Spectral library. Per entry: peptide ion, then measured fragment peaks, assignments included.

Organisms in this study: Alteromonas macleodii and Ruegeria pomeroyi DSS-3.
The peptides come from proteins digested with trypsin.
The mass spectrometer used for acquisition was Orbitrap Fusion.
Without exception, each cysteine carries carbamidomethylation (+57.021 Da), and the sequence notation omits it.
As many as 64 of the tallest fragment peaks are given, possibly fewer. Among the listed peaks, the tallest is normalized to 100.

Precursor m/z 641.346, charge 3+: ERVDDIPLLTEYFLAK
157.133 13 LA-CO internal
159.092 12
169.133 6
171.113 21
175.119 32
183.113 4
183.149 30 IP-CO internal
185.128 6 LA internal
185.165 5
187.144 9 LT-CO internal
197.128 14 LT-H2O internal
199.108 12
200.140 12 y2-H2O+
201.123 11 y2-NH3+
211.143 23 IP internal
213.087 4 TE-H2O internal
215.139 10 LT internal
216.098 12
217.135 5
218.150 18 y2+
226.082 5
227.175 4 LL internal
228.134 12
231.097 11 TE internal
246.156 6
286.147 4 b2+
293.112 4 EY internal
299.135 11 b5-H2O++
311.138 5 YF internal
317.145 4
331.233 5 y3+
356.666 5
393.224 10
394.161 5 TEY internal
413.209 14 b7++
478.301 12 y4+
500.246 6 b4+
506.309 5
577.341 4
597.264 5 b5-H2O+
615.273 100 b5+
621.326 4
691.386 16
728.355 100 b6+
770.404 12 y6+
813.440 4
820.427 16
871.453 34 y7+
910.502 18 a8+
938.493 36 b8+
951.466 5
952.470 9
957.013 4
957.515 11
984.537 20 y8+
986.527 6
1052.517 10
1054.524 5
1097.615 6 y9+
1098.591 4
1131.576 4
1132.561 5
1149.558 15
1150.575 18
Est. probability: 99%

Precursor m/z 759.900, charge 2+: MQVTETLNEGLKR
173.128 1 VT-CO internal
175.119 16 y1+
183.113 3 VT-H2O internal
200.139 4 QV-CO internal
201.123 5 VT internal
203.102 1 TE-CO internal
212.102 1
213.087 1 TE-H2O internal
226.053 2
228.134 3 QV internal
231.097 3 TE internal
232.111 5 a2+
243.079 18 b2-NH3+
260.106 100 b2+
262.101 1
303.213 4 y2+
311.171 3 QVT-H2O internal
312.154 4 VTE-H2O internal
329.181 2 QVT internal
330.163 1 VTE internal
332.144 2 TET internal
342.146 2 b3-NH3+
359.174 17 b3+
416.297 1 y3+
425.186 2
442.211 4 b4-H2O+
443.197 2 b4-NH3+
458.226 1 QVTE internal
460.222 4 b4+
465.772 2 y8++
473.319 14 y4+
530.291 2 y9++
571.252 2 b5-H2O+
571.810 1 y10-H2O++
580.817 7 y10++
602.362 6 y5+
621.348 2 y11-H2O++
630.350 8 y11++
676.863 2
685.375 4 y12-H2O++
685.870 6 y12-NH3++
694.380 3 y12++
699.378 3 y6-NH3+
716.404 19 y6+
733.380 1
742.381 4
750.894 2 parent-H2O++
751.390 3 parent-NH3++
812.459 1 y7-NH3+
829.488 15 y7+
912.525 1 y8-H2O+
913.512 3 y8-NH3+
930.535 33 y8+
1041.567 4 y9-H2O+
1059.578 28 y9+
1116.598 3
1142.616 5 y10-H2O+
1143.604 6 y10-NH3+
1160.626 73 y10+
1241.683 4 y11-H2O+
1242.678 5 y11-NH3+
1259.694 59 y11+
1370.731 3 y12-NH3+
1387.748 2 y12+
Est. probability: 99%